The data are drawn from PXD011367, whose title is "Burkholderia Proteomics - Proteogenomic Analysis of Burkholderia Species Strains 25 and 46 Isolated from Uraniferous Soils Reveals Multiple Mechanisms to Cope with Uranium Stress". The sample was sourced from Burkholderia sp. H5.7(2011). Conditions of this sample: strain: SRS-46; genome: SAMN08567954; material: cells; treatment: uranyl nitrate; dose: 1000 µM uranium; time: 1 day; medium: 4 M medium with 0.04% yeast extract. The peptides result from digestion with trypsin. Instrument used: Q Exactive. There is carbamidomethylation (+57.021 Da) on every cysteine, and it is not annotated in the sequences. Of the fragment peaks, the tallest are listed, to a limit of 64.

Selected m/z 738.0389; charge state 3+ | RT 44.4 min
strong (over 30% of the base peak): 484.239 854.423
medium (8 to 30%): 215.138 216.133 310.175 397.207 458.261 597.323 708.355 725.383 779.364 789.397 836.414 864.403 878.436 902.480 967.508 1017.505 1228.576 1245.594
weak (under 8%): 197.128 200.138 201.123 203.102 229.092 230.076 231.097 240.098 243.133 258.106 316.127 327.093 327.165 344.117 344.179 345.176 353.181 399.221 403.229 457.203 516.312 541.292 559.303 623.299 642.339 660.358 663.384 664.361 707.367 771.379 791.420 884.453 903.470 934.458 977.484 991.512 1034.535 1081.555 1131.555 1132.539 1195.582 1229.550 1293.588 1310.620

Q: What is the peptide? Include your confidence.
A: SKELTTEIDNNIEQISSYK
Certainty: 0.99
Competing matches: none

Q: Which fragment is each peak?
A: 197.128 [internal LT-H2O], 201.123 [internal IS], 203.102 [internal TT], 215.138 [internal LT], 216.133 [b2], 229.092 [internal NN], 230.076 [internal DN], 231.097 [internal TE], 240.098 [internal EQ-H2O], 243.133 [internal EL], 258.106 [internal EQ], 310.175 [y2], 327.165 [b3-H2O], 344.117 [internal DNN], 344.179 [internal ELT], 345.176 [b3], 397.207 [y3], 457.203 [internal IDNN], 458.261 [b4], 484.239 [y4], 541.292 [b5-H2O], 559.303 [b5], 597.323 [y5], 623.299 [b11++], 642.339 [b6-H2O], 660.358 [b6], 707.367 [y6-H2O], 708.355 [y6-NH3], 725.383 [y6], 789.397 [b7], 836.414 [y7-H2O], 854.423 [y7], 902.480 [b8], 934.458 [y16++], 967.508 [y8], 1017.505 [b9], 1081.555 [y9], 1131.555 [b10], 1195.582 [y10], 1228.576 [b11-NH3], 1245.594 [b11], 1293.588 [y11-NH3], 1310.620 [y11]
Further peaks fit a co-eluting peptide: LGEHNIDVLEGNEQFINAAK [z=3] - 403.229 [y4], 516.312 [y5], 663.384 [y6], 779.364 [b7], 878.436 [b8], 991.512 [b9]